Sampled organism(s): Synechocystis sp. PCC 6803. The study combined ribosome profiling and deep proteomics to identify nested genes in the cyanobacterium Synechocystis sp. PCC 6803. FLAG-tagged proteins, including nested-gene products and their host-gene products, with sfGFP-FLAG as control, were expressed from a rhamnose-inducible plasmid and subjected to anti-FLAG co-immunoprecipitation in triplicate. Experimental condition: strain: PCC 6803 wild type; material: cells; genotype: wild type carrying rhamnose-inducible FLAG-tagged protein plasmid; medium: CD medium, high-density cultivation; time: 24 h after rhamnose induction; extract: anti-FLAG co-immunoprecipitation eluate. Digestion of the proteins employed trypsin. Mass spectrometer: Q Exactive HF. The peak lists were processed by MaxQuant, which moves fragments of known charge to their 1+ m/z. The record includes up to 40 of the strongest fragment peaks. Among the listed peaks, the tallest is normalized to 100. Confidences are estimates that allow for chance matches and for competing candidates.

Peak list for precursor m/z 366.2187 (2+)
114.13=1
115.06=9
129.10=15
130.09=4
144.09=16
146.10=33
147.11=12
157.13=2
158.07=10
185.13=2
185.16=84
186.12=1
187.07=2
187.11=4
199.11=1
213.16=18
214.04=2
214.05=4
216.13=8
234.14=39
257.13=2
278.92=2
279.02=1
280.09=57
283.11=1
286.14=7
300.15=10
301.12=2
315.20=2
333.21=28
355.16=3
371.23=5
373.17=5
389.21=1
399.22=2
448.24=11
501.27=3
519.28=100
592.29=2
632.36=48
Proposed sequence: VLADVSK (99%)
Mods: none; Elemental formula: C32H58N8O11; Monoisotopic mass: 730.4225 Da; Cleavages seen: 6 of 6; From protein: Sll1106 protein (sll1106, P74720); Precursor neutral mass: 730.423 Da; Order not fixed by the main ion series: none
Ion assignments: y1-H2O+ (129.10), y1-NH3+ (130.09), y1+ (147.11), internal LA-CO (157.13), internal LA (185.13), a2+ (185.16), internal AD (187.07), internal VS (187.11), b2+ (213.16), y2-H2O+ (216.13), y2+ (234.14), internal ADV (286.14), internal LAD (300.15), y3-H2O+ (315.20), y3+ (333.21), a4+ (371.23), internal ADVS (373.17), b4+ (399.22), y4+ (448.24), y5-H2O+ (501.27), y5+ (519.28), y6+ (632.36)